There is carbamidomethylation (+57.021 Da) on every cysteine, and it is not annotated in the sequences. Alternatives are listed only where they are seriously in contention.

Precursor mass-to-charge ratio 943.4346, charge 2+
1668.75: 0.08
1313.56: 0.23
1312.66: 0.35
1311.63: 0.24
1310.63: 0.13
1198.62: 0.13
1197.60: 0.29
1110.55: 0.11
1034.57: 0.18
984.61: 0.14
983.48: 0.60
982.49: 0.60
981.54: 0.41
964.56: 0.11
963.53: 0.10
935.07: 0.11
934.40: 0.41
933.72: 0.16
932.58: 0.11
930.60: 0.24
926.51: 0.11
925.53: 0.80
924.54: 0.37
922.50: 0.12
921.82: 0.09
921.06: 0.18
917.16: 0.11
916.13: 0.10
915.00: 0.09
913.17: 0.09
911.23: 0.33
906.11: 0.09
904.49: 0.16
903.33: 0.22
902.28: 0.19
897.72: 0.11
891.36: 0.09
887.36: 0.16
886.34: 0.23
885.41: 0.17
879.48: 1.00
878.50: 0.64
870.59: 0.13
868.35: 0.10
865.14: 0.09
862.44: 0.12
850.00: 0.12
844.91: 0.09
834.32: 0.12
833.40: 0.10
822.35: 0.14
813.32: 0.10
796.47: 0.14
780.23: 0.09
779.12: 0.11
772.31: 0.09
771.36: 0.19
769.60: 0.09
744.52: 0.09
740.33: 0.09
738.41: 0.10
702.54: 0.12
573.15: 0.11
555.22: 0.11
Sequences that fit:
* EISDEDYANFFHSIAK (confident, 99%)
Formula: C85H120N20O29
Mass error: +0.9 ppm
Bonds covered: 9 of 15
Protein match: Endoplasmin homolog (KP509_32G055000, A0A8T2QTH4)
Position in protein: 348-363
Protein's organism: Ceratopteris richardii
Order not shown by the fragments: E1-I2, D4-E5, N9-F10, H12-I14, A15-K16
Annotated peaks: {"934.40": "prec-H2O++", "1312.66": "y11", "1197.60": "y10", "1034.57": "y9", "822.35": "y14++", "1198.62": "y10 isotope", "834.32": "b7-H2O", "702.54": "y6", "555.22": "y5", "779.12": "y13++", "963.53": "y8", "1668.75": "b14"}

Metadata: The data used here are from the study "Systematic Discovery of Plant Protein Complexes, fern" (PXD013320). The material is from Ceratopteris richardii. Experimental condition: run type: fraction series; material: frond extract; extract: native extract, size exclusion chromatography. Digestion of the proteins employed trypsin. The instrument in this experiment was Orbitrap Fusion. Fragments were measured at unit resolution, so match them within 0.5 m/z.